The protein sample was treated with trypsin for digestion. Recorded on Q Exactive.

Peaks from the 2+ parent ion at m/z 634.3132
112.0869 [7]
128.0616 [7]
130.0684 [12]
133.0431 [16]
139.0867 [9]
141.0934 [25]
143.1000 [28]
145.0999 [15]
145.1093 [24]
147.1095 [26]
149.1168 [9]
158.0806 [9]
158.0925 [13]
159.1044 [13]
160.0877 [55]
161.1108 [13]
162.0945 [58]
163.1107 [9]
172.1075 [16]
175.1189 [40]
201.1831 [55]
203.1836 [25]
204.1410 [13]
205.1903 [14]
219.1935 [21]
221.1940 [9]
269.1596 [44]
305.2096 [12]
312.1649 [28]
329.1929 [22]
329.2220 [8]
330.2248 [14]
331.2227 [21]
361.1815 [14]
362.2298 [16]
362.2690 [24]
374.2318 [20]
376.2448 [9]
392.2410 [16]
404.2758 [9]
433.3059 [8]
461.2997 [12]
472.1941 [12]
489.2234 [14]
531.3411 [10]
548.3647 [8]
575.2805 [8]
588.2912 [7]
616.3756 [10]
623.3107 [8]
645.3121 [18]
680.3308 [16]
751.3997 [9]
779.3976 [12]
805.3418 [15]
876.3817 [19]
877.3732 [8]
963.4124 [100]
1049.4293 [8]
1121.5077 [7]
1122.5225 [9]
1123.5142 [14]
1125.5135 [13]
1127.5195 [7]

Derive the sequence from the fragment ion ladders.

The precursor ion (m/z 634.3132, charge 2+) has a neutral mass of 1266.612 Da.

From a start of water plus a proton (19.018), the y ions read from the C-terminal end:
y1 175.1189: +156.1011 = R
y3 329.1929: +154.0740 = a mass that would fit G + P
y4 489.2234: +160.0305 = C(+57.02)
y5 588.2912: +99.0678 = V
y6 645.3121: +57.0209 = G
y7 805.3418: +160.0297 = C(+57.02)
y8 876.3817: +71.0399 = A
Delta mass, final y ion to intact peptide (MH+): 391.24 = S with the terminal +304.21

b ions read from the N-terminal end; the starting point is a proton (1.007):
b1 392.2410: +391.2337 = S with the terminal +304.21
b3 623.3107: +231.0697 = a mass that would fit A + C(+57.02)
b4 680.3308: +57.0201 = G
b5 779.3976: +99.0668 = V

Combined: [+304.2054]-SAC[+57.0215]GVC[+57.0215][154.0740 Da]R. These steps give only the mass of each gap.

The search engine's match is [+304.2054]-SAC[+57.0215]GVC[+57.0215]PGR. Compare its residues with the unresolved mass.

PG accounts for the 154.0740 gap (calc. 154.074).
Calculated mass 1266.612 Da; observed 1266.612 Da.

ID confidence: near certain, 99%
Ions assigned: {"y1": 175.1189, "y3": 329.1929, "y4": 489.2234, "y5": 588.2912, "y6": 645.3121, "y7": 805.3418, "y8": 876.3817, "b1": 392.2410, "b3": 623.3107, "b4": 680.3308, "b5": 779.3976, "y1-NH3": 158.0925, "y3-NH3": 312.1649, "y4-NH3": 472.1941, "Imm-R-NH3": 112.0869, "Imm-C(cam)": 133.0431, "cleaved tag": 305.2096}